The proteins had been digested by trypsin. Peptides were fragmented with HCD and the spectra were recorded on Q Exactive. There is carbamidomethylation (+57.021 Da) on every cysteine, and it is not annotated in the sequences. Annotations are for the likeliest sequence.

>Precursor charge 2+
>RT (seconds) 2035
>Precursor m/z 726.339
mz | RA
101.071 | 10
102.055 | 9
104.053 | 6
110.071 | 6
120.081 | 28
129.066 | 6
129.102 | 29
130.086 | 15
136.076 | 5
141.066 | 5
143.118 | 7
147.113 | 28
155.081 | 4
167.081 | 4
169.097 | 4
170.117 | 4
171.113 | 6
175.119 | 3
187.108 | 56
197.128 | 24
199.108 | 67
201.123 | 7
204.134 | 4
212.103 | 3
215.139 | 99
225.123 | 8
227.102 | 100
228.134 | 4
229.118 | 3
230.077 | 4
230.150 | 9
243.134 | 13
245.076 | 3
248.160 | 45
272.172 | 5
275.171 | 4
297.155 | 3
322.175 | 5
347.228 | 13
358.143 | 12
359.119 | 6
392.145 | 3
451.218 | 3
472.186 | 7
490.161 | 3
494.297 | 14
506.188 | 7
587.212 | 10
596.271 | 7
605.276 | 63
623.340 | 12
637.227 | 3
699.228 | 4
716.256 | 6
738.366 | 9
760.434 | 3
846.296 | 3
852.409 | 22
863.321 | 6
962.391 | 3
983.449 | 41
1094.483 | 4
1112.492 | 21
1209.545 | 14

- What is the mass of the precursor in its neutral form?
  A neutral mass of 1450.663 Da follows from (m/z − 1.00728) × 2.

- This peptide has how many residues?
  Length: 12 residues.

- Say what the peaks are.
  - y1 +K, 147.113
- y2 +T, 248.160
- y3 +V, 347.228
- y4 +F, 494.297
- y5 +E, 623.340
- y6 +D, 738.366
- y7 +N, 852.409
- y8 +M, 983.449
- y9 +E, 1112.492
- y10 +P, 1209.545
- y10^2, 605.276
- b2 +EL, 243.134
- y1-18, 129.102
- y1-17, 130.086
- y2-18, 230.150
- y9-18, 1094.483
- y10-18^2, 596.271
- b2-18, 225.123
- b3-18, 322.175
- b4-18, 451.218
- a1, 102.055
- a2, 215.139
- internal PE-28, 199.108
- internal VT, 201.123
- internal PE, 227.102
- internal ND, 230.077
- internal DE, 245.076
- internal PEM, 358.143
- internal NDE, 359.119
- internal DEF, 392.145
- internal PEMN, 472.186
- internal EMND, 490.161
- internal NDEF, 506.188
- internal PEMND, 587.212
- internal PEMNDE, 716.256
- imm M, 104.053
- imm F, 120.081

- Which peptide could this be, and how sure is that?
  ELPEMNDEFVTK [99%]

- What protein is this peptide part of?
  Trigger factor (tig, B6EHK2), residues 244 to 255.